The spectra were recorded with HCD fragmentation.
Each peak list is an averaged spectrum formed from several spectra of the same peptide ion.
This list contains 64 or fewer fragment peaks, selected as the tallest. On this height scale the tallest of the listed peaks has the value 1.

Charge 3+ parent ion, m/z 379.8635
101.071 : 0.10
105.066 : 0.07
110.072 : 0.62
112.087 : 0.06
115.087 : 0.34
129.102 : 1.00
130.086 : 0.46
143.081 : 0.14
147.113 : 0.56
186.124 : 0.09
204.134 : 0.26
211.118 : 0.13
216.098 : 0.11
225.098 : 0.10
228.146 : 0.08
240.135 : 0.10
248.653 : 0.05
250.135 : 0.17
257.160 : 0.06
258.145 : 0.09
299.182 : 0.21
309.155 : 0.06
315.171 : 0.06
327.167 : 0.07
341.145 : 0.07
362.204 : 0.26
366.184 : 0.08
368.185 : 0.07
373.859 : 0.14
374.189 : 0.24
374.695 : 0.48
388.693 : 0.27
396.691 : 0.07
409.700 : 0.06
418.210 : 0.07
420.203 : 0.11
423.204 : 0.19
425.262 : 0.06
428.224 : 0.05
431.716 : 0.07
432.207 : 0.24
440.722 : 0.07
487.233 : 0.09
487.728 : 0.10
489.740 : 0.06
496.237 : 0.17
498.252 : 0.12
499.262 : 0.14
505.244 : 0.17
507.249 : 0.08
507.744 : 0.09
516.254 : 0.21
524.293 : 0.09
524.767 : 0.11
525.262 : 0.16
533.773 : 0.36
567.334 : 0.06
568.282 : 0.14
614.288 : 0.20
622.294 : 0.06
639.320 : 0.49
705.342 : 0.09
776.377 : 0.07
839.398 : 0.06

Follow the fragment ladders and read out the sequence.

The precursor at m/z 379.8635, charge 3+, has a neutral mass of 1136.569 Da.

y series, read from the C-terminus, beginning at water plus a proton (19.018):
y1 147.113: +128.095 = K
y3 362.204: +215.091 = a gap that fits N + T, or Q + S (order open)
y4 499.262: +137.058 = H
y5 614.288: +115.026 = D
y7 839.398: +225.110 = a gap that fits P + Q (order open)
Interval from the last y ion to the full peptide (MH+): 298.18 = an unassigned stretch

Series: b; read from: N-terminus; start: a proton (1.007):
b2 143.081: +142.074 = tentatively A + A
b3 299.182: +156.101 = R
b5 524.293: +225.111 = a gap that fits P + Q (order open)
b6 639.320: +115.027 = D
b7 776.377: +137.057 = H
Whole peptide (MH+, less water) minus the last b ion: 343.19 = an unassigned stretch

The steps fix <gap 142.074>R<gap 225.111>DH<gap 215.091>K, where a mass stands for residues that they leave open.

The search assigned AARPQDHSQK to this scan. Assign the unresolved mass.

Gap 142.074 -> AA (142.074)
Gap 225.111 -> PQ (225.111)
Gap 215.091 -> SQ (215.091)
Its calculated mass is 1136.569 Da, and the precursor gives 1136.569.

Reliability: high, 99%
Fragment matches: 147.113 y1; 362.204 y3; 499.262 y4; 250.135 y4++; 614.288 y5; 839.398 y7; 420.203 y7++; 498.252 y8++; 533.773 y9++; 143.081 b2; 299.182 b3; 524.293 b5; 639.320 b6; 776.377 b7; 388.693 b7++; 432.207 b8++; 496.237 b9++; 129.102 y1-H2O; 130.086 y1-NH3; 257.160 y2-H2O; 258.145 y2-NH3; 489.740 y8-NH3++; 524.767 y9-H2O++; 525.262 y9-NH3++; 622.294 b6-NH3; 423.204 b8-H2O++; 487.233 b9-H2O++; 487.728 b9-NH3++; 115.087 a2; 373.859 parent-H2O+++; 374.189 parent-NH3+++; 216.098 internal SQ; 225.098 internal HS; 228.146 internal AR; 341.145 internal PQD; 101.071 immonium Q; 110.072 immonium H; 112.087 immonium R-NH3